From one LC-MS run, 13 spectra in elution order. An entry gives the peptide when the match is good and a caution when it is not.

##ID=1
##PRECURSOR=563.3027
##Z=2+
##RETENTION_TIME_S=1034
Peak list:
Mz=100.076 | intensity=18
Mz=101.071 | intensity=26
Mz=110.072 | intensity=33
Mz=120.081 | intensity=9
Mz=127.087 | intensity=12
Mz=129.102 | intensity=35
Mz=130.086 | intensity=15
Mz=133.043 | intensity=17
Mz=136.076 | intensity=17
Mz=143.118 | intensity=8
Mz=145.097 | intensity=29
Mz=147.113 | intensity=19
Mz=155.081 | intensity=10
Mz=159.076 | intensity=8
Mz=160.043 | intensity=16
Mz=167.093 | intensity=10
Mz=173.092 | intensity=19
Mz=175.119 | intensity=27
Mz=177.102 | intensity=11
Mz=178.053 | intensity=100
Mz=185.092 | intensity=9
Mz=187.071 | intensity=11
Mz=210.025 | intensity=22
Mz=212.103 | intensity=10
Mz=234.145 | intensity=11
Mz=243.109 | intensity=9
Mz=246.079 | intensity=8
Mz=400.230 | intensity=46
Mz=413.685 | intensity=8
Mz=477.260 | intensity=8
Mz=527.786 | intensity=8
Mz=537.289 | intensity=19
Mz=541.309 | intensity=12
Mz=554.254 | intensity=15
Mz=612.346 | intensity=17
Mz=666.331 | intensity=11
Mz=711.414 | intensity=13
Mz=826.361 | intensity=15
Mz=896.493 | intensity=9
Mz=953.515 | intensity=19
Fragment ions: 129.102 y1-H2O, 110.072 immonium H, 145.097 a2, 101.071 immonium Q, 953.515 y9, 173.092 b2, 147.113 y1, 612.346 y5, 130.086 y1-NH3, 711.414 y6, 541.309 y4, 234.145 y2, 212.103 b3-H2O, 155.081 b2-H2O, 243.109 int. GGQ, 896.493 y8, 477.260 y9(2+), 527.786 y10(2+)
Putative peptide: ATGGQVAH[Carbamidomethyl]LSK (moderate)

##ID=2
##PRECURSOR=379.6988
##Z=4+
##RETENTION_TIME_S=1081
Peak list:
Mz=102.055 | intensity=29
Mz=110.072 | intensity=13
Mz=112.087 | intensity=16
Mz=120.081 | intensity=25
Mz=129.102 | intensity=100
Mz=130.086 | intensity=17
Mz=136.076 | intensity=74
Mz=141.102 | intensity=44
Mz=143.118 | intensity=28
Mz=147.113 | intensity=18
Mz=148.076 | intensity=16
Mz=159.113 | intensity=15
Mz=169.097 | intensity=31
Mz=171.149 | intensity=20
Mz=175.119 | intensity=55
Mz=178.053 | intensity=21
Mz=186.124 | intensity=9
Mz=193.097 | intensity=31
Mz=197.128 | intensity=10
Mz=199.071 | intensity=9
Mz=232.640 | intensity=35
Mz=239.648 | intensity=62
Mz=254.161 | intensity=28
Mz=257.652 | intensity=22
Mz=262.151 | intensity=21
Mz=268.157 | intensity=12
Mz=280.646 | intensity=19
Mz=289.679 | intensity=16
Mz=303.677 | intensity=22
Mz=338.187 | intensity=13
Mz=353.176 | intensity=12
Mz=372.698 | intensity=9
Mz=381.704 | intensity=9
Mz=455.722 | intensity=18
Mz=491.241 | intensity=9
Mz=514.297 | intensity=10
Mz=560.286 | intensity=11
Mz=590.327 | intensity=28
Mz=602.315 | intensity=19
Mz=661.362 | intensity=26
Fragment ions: 239.648 y3(2+), 175.119 y1, 232.640 b3(2+), 102.055 immonium E, 120.081 immonium F, 303.677 b5(2+), 455.722 y7(2+), 112.087 immonium R-NH3, 338.187 b6-H2O(2+), 110.072 immonium H, 268.157 b4(2+), 381.704 b7-H2O(2+), 491.241 y8(2+)
Putative peptide: RIH[Carbamidomethyl]AASSEEFRR (very weak) / [Carbamidomethyl]-RIHAASSEEFRR (very weak)
The site of the modification is ambiguous.

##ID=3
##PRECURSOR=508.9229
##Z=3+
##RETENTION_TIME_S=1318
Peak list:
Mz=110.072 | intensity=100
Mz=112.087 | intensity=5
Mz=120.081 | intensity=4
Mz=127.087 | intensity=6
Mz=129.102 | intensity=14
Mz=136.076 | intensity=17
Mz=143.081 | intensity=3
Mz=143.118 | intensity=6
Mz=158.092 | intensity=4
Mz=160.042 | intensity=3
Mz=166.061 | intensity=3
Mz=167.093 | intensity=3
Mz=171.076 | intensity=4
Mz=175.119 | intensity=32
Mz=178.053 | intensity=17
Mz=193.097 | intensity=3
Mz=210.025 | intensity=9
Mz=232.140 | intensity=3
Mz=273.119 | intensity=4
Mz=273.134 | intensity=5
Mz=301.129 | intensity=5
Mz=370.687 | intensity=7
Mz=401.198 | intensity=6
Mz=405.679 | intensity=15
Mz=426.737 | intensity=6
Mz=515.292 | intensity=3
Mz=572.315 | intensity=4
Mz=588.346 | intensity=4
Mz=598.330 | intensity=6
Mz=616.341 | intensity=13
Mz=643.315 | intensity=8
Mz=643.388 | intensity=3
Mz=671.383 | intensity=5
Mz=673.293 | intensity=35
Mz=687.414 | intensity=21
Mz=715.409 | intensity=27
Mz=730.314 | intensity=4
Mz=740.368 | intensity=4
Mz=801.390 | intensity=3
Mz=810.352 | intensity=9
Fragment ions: 110.072 immonium H, 673.293 y5, 175.119 y1, 715.409 b6, 687.414 a6, 136.076 immonium Y, 405.679 y6(2+), 616.341 b5, 810.352 y6, 426.737 b7(2+), 598.330 b5-H2O, 301.129 int. HY, 273.134 int. HY-CO, 112.087 immonium R-NH3, 588.346 a5, 158.092 y1-NH3, 273.119 y2-NH3, 515.292 b4
Putative peptide: [Carbamidomethyl]-RVTTTVHYGYDR (very weak)

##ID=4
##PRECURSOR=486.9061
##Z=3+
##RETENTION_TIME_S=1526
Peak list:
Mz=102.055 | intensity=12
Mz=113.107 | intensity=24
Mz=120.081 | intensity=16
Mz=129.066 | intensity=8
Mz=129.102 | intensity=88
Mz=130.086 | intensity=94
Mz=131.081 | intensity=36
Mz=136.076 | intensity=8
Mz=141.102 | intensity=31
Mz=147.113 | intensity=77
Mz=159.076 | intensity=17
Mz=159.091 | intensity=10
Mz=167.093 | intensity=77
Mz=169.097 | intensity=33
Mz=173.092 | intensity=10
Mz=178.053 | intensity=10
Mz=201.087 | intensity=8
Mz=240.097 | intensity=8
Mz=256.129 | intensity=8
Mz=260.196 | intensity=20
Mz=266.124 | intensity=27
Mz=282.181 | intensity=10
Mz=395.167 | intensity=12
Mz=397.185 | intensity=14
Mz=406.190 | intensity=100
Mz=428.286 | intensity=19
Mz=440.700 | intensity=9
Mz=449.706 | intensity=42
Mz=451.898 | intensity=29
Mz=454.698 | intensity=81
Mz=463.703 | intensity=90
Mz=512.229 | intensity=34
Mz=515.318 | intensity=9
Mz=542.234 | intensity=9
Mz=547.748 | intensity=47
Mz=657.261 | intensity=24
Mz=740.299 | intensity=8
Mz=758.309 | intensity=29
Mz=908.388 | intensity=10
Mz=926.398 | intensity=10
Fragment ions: 130.086 y1-NH3, 129.102 y1-H2O, 147.113 y1, 131.081 a2, 512.229 b5-NH3, 260.196 y2, 159.076 b2, 102.055 immonium E
Putative peptide: SAEQLDSHC[Carbamidomethyl]VALK with an M+1 precursor (weak)

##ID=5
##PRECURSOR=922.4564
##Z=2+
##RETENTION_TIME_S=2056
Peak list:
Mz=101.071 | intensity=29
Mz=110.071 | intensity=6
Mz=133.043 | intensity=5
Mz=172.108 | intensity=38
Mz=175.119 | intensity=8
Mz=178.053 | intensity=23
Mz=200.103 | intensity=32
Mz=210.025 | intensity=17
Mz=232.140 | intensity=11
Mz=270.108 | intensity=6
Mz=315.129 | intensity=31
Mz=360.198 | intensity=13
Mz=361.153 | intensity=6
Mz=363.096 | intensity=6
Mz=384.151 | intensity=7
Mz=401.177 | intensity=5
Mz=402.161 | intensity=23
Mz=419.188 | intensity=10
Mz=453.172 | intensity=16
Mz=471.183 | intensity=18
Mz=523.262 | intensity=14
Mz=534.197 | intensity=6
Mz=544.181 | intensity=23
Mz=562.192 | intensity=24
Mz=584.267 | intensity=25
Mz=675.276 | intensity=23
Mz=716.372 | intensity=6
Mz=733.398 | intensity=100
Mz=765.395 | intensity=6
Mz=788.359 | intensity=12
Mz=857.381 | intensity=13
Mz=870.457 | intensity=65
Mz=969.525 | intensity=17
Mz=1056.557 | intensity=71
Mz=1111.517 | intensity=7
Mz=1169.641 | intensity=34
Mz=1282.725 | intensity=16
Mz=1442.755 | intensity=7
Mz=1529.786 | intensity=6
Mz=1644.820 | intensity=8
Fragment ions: 733.398 y6, 1056.557 y9, 870.457 y7, 172.108 a2, 1169.641 y10, 200.103 b2, 315.129 b3, 101.071 a1, 562.192 b5, 544.181 b5-H2O, 402.161 b4, 675.276 b6, 969.525 y8, 1282.725 y11, 523.262 y4, 360.198 y3, 857.381 b8-H2O, 788.359 b7, 232.140 y2, 175.119 y1, 1644.820 y14, 1111.517 b10, 1442.755 y12, 384.151 b4-H2O, 1529.786 y13, 716.372 y6-NH3, 110.071 immonium H, 534.197 a5, 363.096 int. DSC[Carbamidomethyl], 361.153 int. SC[Carbamidomethyl]L, 765.395 y13(2+), 133.043 immonium C(cam)
Putative peptide: [Carbamidomethyl]-AADSC[Carbamidomethyl]LISVHPLYQGR (moderate)

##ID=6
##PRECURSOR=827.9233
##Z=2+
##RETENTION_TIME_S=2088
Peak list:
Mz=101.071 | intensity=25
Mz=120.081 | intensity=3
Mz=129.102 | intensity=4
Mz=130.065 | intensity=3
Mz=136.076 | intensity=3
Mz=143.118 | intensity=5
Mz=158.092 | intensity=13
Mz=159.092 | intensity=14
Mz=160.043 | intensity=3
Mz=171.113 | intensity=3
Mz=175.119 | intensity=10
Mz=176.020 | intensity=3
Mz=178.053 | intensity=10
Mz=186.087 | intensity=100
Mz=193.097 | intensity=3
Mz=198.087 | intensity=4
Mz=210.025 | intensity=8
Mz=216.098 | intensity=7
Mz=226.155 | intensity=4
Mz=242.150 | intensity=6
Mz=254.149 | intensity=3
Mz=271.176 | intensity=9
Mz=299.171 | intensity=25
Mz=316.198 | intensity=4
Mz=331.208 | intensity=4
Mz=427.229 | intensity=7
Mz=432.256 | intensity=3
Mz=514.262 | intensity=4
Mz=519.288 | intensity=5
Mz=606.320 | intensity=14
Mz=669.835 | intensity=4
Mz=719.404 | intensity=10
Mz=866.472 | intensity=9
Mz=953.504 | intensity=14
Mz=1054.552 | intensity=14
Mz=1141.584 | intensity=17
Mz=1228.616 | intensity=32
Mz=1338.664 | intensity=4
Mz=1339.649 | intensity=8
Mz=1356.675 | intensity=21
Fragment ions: 186.087 b2, 1228.616 y12, 101.071 a1, 299.171 b3, 1356.675 y13, 1141.584 y11, 606.320 y6, 953.504 y9, 1054.552 y10, 158.092 a2, 719.404 y7, 175.119 y1, 271.176 a3, 866.472 y8, 1339.649 y13-NH3, 427.229 b4, 216.098 int. QS, 242.150 int. IQ, 519.288 y5, 143.118 int. GI-CO, 331.208 y3, 198.087 int. QS-H2O, 514.262 b5, 669.835 y13-H2O(2+), 1338.664 y13-H2O, 171.113 int. GI, 120.081 immonium F, 432.256 y4
Putative peptide: [Carbamidomethyl]-AGIQSSTSFLSSTGVR (moderate)

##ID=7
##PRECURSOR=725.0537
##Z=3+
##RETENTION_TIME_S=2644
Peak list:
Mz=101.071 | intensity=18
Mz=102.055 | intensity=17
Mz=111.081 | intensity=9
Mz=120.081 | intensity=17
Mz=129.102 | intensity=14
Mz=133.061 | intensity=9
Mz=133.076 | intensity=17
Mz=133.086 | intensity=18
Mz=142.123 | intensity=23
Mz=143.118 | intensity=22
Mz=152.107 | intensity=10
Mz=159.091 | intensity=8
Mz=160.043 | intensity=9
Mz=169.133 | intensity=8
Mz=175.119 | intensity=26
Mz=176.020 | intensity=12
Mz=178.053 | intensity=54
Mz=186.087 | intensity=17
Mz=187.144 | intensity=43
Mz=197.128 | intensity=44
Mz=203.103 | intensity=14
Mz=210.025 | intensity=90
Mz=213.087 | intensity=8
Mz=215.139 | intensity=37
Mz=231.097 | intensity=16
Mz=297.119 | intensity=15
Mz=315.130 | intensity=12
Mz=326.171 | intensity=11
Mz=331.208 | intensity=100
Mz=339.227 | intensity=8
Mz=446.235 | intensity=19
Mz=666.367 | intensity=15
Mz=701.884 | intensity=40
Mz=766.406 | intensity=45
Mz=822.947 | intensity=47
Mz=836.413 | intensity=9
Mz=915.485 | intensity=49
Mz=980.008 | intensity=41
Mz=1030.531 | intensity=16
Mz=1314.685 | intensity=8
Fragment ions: 331.208 y3, 822.947 y14(2+), 766.406 y13(2+), 197.128 b2-H2O, 187.144 a2, 980.008 y17(2+), 701.884 y12(2+), 215.139 b2, 175.119 y1, 446.235 y4, 101.071 immonium Q, 120.081 immonium F, 102.055 immonium E, 186.087 int. GQ, 231.097 int. TE, 1030.531 y18(2+), 297.119 int. EGQ-H2O, 666.367 y11(2+), 203.103 int. TE-CO, 315.130 int. EGQ, 326.171 b3-H2O, 213.087 int. TE-H2O
Putative peptide: LTEGQLEAFLRPC[Carbamidomethyl]IVN[Deamidated]GVR (very strong)

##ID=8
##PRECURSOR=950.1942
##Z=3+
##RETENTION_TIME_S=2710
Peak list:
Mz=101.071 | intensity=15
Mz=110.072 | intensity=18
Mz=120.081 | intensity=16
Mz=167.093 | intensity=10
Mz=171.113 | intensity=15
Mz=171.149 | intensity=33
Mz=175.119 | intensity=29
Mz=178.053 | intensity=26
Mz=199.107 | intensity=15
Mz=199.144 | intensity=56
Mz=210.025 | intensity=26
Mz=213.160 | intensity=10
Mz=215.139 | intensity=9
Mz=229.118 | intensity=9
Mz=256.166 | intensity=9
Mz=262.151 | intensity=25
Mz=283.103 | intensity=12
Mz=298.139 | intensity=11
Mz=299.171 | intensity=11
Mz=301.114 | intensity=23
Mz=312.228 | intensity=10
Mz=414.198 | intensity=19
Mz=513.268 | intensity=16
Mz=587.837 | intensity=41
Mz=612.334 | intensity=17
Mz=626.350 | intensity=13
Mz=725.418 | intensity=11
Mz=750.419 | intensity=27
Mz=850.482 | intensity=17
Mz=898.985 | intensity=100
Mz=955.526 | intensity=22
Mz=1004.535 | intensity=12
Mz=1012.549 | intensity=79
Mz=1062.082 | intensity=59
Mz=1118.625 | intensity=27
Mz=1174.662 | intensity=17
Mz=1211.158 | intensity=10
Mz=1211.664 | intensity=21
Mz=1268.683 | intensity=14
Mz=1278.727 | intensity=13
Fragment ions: 898.985 y17(2+), 1012.549 y19(2+), 1062.082 y20(2+), 199.144 b2, 587.837 y11(2+), 171.149 a2, 175.119 y1, 1118.625 y21(2+), 750.419 y14(2+), 301.114 int. DGQ, 955.526 y18(2+), 1211.664 y23(2+) M+1, 414.198 int. LDGQ, 1174.662 y11, 612.334 b6, 120.081 immonium F, 171.113 int. LG, 101.071 immonium Q, 1268.683 y24(2+), 299.171 int. GQL, 298.139 int. PAE, 725.418 b7, 312.228 b3, 1211.158 y23(2+), 213.160 int. VL, 215.139 int. TI, 229.118 int. LD
Putative peptide: VVLDGQLVNLPAEPLDSAGRPLGFTIR with an M+1 precursor (strong)

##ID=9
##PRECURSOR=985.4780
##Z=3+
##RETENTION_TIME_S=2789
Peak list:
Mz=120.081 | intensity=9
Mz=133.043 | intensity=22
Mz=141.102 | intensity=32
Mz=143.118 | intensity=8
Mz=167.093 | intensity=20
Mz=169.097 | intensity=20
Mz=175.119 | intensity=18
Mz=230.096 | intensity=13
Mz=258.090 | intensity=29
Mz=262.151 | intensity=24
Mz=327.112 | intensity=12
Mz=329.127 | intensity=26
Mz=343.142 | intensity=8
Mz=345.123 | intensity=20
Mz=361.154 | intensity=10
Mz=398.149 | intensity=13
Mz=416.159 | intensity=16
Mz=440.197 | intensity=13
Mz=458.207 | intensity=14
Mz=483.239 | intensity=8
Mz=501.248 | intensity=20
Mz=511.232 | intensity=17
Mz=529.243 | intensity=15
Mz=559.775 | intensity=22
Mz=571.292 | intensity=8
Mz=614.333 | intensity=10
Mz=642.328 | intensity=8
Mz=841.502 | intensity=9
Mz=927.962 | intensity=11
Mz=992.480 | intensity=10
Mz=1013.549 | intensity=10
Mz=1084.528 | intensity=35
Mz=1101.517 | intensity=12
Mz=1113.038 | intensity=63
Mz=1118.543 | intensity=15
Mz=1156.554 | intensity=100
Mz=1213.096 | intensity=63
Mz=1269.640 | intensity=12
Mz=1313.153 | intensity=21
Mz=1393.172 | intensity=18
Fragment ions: 1156.554 y20(2+), 1113.038 y19(2+), 1213.096 y21(2+), 1084.528 y18(2+), 141.102 a2, 258.090 int. PC[Carbamidomethyl], 329.127 b3, 133.043 immonium C(cam), 559.775 y9(2+), 1313.153 y23(2+), 501.248 a5, 345.123 int. PC[Carbamidomethyl]S, 169.097 b2, 175.119 y1, 1393.172 y24(2+), 511.232 b5-H2O, 416.159 b4, 1118.543 y9, 529.243 b5, 458.207 int. PC[Carbamidomethyl]SL, 398.149 b4-H2O, 230.096 int. PC[Carbamidomethyl]-CO, 327.112 int. PC[Carbamidomethyl]S-H2O, 1269.640 y22(2+), 1101.517 y9-NH3, 927.962 y15(2+), 992.480 y16(2+), 361.154 int. C[Carbamidomethyl]SL, 614.333 a6, 120.081 immonium F, 642.328 b6, 343.142 int. C[Carbamidomethyl]SL-H2O, 571.292 int. PC[Carbamidomethyl]SLL
Putative peptide: APC[Carbamidomethyl]SLLSGPSEFTVFLEPTTEEETRR with an M+1 precursor (strong)

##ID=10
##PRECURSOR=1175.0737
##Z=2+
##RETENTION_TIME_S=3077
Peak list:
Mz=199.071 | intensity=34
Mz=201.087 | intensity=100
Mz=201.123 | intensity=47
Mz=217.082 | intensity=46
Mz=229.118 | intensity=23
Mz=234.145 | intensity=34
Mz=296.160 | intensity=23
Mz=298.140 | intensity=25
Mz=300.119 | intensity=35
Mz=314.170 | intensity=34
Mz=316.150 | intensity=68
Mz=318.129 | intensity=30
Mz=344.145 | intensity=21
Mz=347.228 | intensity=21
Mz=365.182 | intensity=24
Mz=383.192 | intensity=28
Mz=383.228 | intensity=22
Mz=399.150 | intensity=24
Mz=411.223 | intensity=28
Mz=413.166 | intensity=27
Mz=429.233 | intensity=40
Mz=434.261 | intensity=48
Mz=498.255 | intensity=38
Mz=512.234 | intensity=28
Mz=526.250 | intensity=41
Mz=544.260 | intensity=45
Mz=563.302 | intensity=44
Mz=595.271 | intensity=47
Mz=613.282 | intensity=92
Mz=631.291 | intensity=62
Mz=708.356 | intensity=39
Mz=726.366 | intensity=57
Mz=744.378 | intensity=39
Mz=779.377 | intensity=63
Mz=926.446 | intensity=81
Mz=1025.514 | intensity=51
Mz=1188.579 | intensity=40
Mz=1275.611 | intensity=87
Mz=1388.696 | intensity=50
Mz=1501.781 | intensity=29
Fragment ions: 201.087 b2, 613.282 b6-H2O, 1275.611 y11, 926.446 y8, 779.377 y7, 631.291 b6, 1025.514 y9, 1388.696 y12, 434.261 y4, 201.123 int. LS, 217.082 int. SE, 563.302 y5, 1188.579 y10, 300.119 int. SET-H2O, 314.170 b3, 234.145 y2, 199.071 int. SE-H2O, 318.129 int. SET, 1501.781 y13, 512.234 b5-H2O, 383.192 b4-H2O, 296.160 b3-H2O, 347.228 y3
Putative peptide: EALSETSELLSYVFSEESLSK with an M+1 precursor (very strong)

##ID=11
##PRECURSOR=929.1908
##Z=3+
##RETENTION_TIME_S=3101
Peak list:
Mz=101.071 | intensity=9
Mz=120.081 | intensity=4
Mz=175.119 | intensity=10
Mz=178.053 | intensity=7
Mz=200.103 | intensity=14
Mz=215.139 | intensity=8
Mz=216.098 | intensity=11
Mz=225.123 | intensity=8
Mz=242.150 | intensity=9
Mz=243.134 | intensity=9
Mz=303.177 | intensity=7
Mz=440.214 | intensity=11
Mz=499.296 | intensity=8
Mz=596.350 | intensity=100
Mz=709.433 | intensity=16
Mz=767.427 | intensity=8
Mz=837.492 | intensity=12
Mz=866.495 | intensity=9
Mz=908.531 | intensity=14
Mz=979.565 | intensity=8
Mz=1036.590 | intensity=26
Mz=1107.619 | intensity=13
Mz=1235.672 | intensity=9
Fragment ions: 596.350 y5, 1036.590 y10, 709.433 y6, 908.531 y8, 200.103 int. QA, 1107.619 y11, 837.492 y7, 440.214 b4-H2O, 216.098 int. SQ, 175.119 y1, 1235.672 y12, 242.150 int. LQ, 243.134 b2, 101.071 immonium Q, 215.139 a2, 499.296 y4, 979.565 y9, 767.427 b7, 225.123 b2-H2O, 303.177 y2
Putative peptide: ELSQPLVLDGTVALLQAGAAQLPPVQR with an M+1 precursor (very strong)

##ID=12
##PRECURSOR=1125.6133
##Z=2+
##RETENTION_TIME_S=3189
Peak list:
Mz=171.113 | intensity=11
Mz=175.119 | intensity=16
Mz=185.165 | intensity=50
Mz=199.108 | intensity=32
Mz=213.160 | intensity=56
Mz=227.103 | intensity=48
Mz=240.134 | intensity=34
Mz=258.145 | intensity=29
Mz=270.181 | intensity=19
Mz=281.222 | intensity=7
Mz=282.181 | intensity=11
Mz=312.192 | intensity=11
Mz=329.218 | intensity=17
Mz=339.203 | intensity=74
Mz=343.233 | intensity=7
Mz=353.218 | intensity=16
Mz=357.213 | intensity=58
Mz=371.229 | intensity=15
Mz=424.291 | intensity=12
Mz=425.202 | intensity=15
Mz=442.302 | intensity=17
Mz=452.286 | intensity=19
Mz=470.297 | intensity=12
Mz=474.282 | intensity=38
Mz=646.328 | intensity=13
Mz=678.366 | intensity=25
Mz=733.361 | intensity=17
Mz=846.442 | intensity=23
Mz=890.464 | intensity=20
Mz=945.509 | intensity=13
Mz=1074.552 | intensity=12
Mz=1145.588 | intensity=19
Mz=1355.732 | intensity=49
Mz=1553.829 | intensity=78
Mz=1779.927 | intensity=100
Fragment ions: 1779.927 y16, 1553.829 y14, 339.203 b4-H2O, 357.213 b4, 213.160 b2, 185.165 a2, 1355.732 y12, 227.103 int. PE, 474.282 y3, 240.134 int. IGS-H2O, 199.108 int. PT, 258.145 int. IGS, 678.366 y12(2+), 846.442 y7, 890.464 y16(2+), 270.181 b3, 452.286 b5-H2O, 1145.588 y10, 442.302 a5, 733.361 y6, 329.218 a4, 175.119 y1, 425.202 int. PEPT, 371.229 int. IGSL, 646.328 y5, 945.509 y8, 470.297 b5, 1074.552 y9, 312.192 int. TPL, 171.113 int. IG, 282.181 int. PLA
Putative peptide: VIGSLPEPTPLAEVISGDWIR with an M+1 precursor (very strong)

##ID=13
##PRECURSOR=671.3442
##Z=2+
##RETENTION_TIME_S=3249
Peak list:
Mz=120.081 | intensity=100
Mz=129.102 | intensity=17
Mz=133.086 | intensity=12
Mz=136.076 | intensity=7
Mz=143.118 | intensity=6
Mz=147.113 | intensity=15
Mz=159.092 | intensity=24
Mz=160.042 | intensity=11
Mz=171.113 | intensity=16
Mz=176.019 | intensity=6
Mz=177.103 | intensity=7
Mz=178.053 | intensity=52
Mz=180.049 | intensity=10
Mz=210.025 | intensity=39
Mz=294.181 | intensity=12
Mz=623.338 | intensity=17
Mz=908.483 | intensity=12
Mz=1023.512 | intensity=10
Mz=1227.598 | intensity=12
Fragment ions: 120.081 immonium F, 159.092 immonium W, 623.338 y5, 129.102 y1-H2O, 171.113 b2, 147.113 y1, 1227.598 y10, 908.483 y7, 294.181 y2, 1023.512 y8, 143.118 a2
Putative peptide: IGFDWVTDLFK with an M+1 precursor (strong)

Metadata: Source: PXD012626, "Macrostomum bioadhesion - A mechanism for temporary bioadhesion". Taxonomy: Macrostomum lignano. The study identifies the proteins behind temporary adhesion in the flatworm Macrostomum lignano. Adhesive footprints from intact and tail-amputated worms, deglycosylated tail tissue, and lectin PNA pull-downs with blocked-lectin controls were analysed by LC-MS/MS after digestion with different proteases. Conditions of this sample: strain: DV1; material: adhesive footprints. Digestion enzyme: trypsin. Run on Q Exactive, fragmented with HCD.